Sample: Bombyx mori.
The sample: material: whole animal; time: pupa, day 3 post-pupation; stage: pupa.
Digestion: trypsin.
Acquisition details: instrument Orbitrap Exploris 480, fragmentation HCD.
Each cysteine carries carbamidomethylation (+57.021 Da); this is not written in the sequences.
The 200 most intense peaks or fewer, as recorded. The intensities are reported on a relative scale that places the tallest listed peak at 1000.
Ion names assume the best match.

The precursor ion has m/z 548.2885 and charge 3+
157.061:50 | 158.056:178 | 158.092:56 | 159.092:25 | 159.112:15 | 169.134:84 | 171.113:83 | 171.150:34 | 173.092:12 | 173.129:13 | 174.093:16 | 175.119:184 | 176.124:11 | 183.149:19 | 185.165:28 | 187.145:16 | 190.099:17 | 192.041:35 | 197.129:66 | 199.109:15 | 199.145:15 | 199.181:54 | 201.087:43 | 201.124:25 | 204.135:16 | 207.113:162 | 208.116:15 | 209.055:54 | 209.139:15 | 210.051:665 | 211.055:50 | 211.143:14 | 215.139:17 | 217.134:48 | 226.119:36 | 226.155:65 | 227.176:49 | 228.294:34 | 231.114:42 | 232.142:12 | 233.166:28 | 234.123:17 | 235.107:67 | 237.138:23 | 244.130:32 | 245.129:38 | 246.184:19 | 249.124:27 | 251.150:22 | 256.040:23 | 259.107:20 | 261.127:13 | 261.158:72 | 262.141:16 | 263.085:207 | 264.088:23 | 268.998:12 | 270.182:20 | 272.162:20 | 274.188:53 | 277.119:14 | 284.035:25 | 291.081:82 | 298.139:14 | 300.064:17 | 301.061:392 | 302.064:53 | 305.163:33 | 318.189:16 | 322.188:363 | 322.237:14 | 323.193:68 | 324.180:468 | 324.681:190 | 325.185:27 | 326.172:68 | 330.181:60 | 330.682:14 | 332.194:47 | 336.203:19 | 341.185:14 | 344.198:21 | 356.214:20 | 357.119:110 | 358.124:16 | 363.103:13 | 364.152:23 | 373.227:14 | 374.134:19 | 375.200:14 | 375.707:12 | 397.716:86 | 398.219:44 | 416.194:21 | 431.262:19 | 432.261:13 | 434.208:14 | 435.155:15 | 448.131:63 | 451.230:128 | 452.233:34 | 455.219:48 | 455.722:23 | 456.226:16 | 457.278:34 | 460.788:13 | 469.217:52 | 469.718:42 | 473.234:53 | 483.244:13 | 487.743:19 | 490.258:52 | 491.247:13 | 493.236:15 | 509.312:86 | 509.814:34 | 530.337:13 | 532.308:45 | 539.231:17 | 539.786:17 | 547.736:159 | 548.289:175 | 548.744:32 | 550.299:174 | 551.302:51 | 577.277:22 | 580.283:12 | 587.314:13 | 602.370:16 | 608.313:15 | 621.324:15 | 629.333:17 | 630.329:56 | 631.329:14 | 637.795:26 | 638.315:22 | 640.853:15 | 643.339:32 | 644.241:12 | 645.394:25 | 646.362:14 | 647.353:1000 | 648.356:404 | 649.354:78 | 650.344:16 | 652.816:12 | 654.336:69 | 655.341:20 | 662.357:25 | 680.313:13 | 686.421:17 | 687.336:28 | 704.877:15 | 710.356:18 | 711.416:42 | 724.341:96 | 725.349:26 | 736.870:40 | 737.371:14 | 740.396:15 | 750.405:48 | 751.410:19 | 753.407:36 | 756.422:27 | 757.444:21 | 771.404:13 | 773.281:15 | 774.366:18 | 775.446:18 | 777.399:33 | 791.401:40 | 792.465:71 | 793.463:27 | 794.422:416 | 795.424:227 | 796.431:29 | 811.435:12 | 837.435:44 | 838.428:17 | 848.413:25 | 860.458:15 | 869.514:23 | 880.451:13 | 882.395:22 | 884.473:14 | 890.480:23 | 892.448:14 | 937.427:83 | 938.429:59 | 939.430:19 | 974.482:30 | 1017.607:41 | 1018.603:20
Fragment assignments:
mz,ion
207.11,a2
208.12,a2 13C
235.11,b2
244.13,y2-NH3
261.16,y2
332.19,y3
364.15,b3
431.26,y4
460.79,y8++
509.31,y9++
509.81,y9++ 13C
532.31,y5
548.29,p+++
645.39,y6
704.88,y12++
740.40,y13++
775.45,y7-NH3
792.47,y7
793.46,y7 13C
1017.61,y9
1018.60,y9 13C
Interpretation: YAEFDPKFLTVANK
Match confidence: good, 90%
Theoretical neutral mass: 1641.8403 Da
Mass error: +2.1 ppm
Share of listed intensity explained: 9%
Source protein: Chymotrypsin inhibitor CI-8A (Q967V9)
Protein positions: 102-115
Species: Bombyx mori
Order taken from the database: F4-D5, N13-K14
Probable second peptide in the scan: HVVFGNVVEGMEVVK, charge 3, m/z 548.29; its peaks: y2 246.18, b3 336.20, b6 654.34, y6 662.36, b7 753.41, y7 791.40